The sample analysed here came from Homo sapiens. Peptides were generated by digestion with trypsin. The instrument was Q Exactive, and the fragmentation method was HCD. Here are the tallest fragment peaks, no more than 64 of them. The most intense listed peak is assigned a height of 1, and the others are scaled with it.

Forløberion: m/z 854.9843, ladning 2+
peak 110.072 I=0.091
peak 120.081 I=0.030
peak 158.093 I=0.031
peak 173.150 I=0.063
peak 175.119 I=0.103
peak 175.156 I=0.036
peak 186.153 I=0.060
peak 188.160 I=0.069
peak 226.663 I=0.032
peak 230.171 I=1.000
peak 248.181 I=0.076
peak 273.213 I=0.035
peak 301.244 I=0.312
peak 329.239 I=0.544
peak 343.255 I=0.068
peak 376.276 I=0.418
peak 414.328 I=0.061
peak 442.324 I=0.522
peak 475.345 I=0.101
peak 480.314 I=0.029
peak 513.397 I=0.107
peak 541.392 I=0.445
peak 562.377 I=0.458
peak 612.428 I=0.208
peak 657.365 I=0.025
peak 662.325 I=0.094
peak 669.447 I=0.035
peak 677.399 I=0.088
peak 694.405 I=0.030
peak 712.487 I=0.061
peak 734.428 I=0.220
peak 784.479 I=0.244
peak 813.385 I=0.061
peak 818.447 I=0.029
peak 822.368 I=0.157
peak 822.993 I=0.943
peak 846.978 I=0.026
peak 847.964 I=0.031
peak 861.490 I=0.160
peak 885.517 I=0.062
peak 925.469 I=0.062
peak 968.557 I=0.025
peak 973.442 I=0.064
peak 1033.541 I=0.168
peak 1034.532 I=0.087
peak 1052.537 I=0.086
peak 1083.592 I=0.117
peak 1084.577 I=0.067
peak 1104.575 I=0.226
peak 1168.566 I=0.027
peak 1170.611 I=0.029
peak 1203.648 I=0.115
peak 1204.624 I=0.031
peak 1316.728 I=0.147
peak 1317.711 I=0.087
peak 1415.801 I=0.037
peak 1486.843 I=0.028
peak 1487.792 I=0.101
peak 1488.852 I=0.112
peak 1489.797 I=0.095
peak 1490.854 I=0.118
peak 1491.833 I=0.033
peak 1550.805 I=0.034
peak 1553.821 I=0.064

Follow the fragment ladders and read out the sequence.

Charge 2+ and m/z 854.9843 put the neutral mass of the precursor at 1707.954 Da.

y ladder, read from the C-terminal end, beginning with water plus a proton (19.018):
y1 376.276: +357.258 = K(+229.16)
y2 475.345: +99.069 = V
y3 562.377: +87.032 = S
y4 677.399: +115.022 = D
y 1168.566: +491.167 = residues not identified by this step
End of the y ladder to MH+: 540.40 = residues not identified by this step

b series, read from the N-terminus, beginning at a proton (1.007):
b1 329.239: +328.232 = V with the terminal +229.16
b2 442.324: +113.085 = L/I
b3 541.392: +99.068 = V
b4 612.428: +71.036 = A
b5 669.447: +57.019 = G
b6 784.479: +115.032 = D
b7 885.517: +101.038 = T

Across the two ladders, b 885.517 to the complement of y 677.399: 147.05 = M(+15.99)

Assigned peptide (tmt)-VLVAGDTM(ox)DSVK(tmt), theoretical mass 1707.948 Da. Note that the steps do not separate L from I.

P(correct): 99%
Ion assignments: 230.17 [whole tag]; 329.24 [b1]; 442.32 [b2]; 562.38 [y3]; 541.39 [b3]; 376.28 [y1]; 301.24 [a1]; 784.48 [b6]; 1104.58 [y9-64]; 612.43 [b4]; 1033.54 [y8-64]; 861.49 [y6-64]; 1316.73 [y11-64]; 1083.59 [b9-64]; 1203.65 [y10-64]; 513.40 [a3]; 475.35 [y2]; 677.40 [y4]; 885.52 [b7]; 414.33 [a2]; 669.45 [b5]; 1168.57 [y9]; 968.56 [b8-64]